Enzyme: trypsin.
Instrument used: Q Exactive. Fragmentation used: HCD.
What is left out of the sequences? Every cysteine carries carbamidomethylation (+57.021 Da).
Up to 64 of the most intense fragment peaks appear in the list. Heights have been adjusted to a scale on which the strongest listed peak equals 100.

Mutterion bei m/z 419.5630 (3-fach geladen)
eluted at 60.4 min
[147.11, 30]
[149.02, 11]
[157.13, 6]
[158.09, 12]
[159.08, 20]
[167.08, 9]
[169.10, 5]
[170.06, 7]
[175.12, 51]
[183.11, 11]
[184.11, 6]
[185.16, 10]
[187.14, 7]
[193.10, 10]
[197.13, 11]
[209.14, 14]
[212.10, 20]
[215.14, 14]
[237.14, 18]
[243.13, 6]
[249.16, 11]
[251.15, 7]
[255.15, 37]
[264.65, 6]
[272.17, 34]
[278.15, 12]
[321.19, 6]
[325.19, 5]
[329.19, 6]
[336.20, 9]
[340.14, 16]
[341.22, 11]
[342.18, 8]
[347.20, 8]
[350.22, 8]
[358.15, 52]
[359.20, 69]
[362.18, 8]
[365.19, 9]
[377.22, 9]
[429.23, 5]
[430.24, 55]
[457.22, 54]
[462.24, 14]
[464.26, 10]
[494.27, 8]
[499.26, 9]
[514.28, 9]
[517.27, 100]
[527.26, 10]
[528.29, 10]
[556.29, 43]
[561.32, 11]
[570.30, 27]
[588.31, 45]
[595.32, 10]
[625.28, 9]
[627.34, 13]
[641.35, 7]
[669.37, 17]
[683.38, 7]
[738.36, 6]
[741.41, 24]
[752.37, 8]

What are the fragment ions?
175.12 (y1), 272.17 (y2), 359.20 (y3), 430.24 (y4), 517.27 (y5), 588.31 (y6), 358.15 (b3), 457.22 (b4), 556.29 (b5), 669.37 (b6), 158.09 (y1-NH3), 255.15 (y2-NH3), 342.18 (y3-NH3), 499.26 (y5-H2O), 570.30 (y6-H2O), 683.38 (y7-H2O), 340.14 (b3-H2O), 193.10 (a2), 528.29 (a5), 159.08 (internal AS), 209.14 (internal HV-CO), 237.14 (internal HV), 336.20 (internal HVV)

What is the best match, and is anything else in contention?
GYHVVLASASPR
Probability: 99%